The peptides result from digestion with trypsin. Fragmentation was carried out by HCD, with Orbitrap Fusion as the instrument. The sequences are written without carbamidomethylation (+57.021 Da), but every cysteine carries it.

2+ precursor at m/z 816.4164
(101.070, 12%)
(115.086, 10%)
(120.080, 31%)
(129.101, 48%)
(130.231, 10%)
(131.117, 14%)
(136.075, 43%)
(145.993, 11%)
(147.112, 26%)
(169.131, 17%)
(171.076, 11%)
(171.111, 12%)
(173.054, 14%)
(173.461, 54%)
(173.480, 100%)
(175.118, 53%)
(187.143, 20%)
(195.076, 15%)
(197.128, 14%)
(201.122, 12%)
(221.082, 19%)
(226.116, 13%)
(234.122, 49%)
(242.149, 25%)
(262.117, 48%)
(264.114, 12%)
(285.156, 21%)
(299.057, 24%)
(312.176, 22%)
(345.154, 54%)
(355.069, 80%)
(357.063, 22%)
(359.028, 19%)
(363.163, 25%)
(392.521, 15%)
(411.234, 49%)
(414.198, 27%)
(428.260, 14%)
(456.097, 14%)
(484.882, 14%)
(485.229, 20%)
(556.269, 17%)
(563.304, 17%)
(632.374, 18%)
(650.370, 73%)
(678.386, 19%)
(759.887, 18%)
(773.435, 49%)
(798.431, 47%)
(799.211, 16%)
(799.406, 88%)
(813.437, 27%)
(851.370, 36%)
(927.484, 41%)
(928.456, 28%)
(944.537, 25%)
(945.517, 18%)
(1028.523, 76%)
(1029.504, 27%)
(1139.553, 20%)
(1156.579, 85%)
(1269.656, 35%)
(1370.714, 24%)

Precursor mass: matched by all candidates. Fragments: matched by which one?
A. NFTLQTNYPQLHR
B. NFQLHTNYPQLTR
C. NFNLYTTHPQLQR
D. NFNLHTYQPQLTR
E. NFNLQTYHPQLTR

It is A, NFTLQTNYPQLHR.

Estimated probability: 0.99
Interpreted peaks: [(101.070, "Q immonium"), (120.080, "F immonium"), (136.075, "Y immonium"), (175.118, "y1"), (234.122, "a2"), (262.117, "b2"), (312.176, "y2"), (345.154, "b3-H2O"), (363.163, "b3"), (650.370, "y5"), (813.437, "y6"), (927.484, "y7"), (1028.523, "y8"), (1139.553, "y9-NH3"), (1156.579, "y9"), (1269.656, "y10"), (1370.714, "y11")]